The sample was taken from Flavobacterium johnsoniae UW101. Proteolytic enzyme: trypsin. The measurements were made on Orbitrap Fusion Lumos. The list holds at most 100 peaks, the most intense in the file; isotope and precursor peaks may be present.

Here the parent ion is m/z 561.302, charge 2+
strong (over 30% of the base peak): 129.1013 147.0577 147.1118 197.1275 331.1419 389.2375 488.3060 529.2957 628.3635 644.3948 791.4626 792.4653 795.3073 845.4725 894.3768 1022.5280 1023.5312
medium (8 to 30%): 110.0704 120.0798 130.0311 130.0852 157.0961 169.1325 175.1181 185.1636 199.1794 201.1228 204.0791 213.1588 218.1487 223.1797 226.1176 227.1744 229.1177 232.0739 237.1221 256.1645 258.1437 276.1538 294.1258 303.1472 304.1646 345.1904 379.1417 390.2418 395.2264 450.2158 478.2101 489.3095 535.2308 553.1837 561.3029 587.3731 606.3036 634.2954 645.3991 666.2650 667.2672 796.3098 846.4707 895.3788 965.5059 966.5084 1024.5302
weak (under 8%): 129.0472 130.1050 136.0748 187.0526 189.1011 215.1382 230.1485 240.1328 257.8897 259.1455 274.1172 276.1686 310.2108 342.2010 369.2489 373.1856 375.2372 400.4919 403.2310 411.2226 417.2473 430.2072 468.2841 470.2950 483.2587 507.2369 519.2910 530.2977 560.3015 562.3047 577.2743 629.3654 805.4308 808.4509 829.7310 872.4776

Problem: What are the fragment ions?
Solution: y1 (147.1118) | y2 (276.1538) | y3 (389.2375) | y4 (488.3060) | y5 (587.3731) | y6 (644.3948) | y7 (791.4626) | y8 (965.5059) | y8(2+) (483.2587) | y9 (1022.5280) | b2 (157.0961) | b3 (331.1419) | b4 (478.2101) | b5 (535.2308) | b6 (634.2954) | y1-NH3 (130.0852) | y2-H2O (258.1437) | y4-H2O (470.2950) | a2 (129.1013) | a3 (303.1472) | a4 (450.2158) | a5 (507.2369) | a6 (606.3036) | prec(2+) (561.3029) | internal VL-CO (185.1636) | internal GC(pam)-CO (204.0791) | internal VL (213.1588) | internal GC(pam) (232.0739) | internal GVV (256.1645) | internal FGV (304.1646) | internal VLE (342.2010) | internal GVVL (369.2489) | internal GC(pam)F (379.1417) | internal FGVV (403.2310) | Imm-F (120.0798) | a2 iso1 (130.1050) | y2-H2O iso1 (259.1455) | y3 iso1 (390.2418) | y4 iso1 (489.3095) | y6 iso1 (645.3991) | y7 iso1 (792.4653) | y8 iso1 (966.5084) | y9 iso1 (1023.5312) | y9 iso2 (1024.5302)

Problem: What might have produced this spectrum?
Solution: VGC(pam)FGVVLEK (0.90)

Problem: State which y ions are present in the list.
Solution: y1, y2, y3, y4, y5, y6, y7, y8 and y9.

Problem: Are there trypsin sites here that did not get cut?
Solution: Missed sites: 0.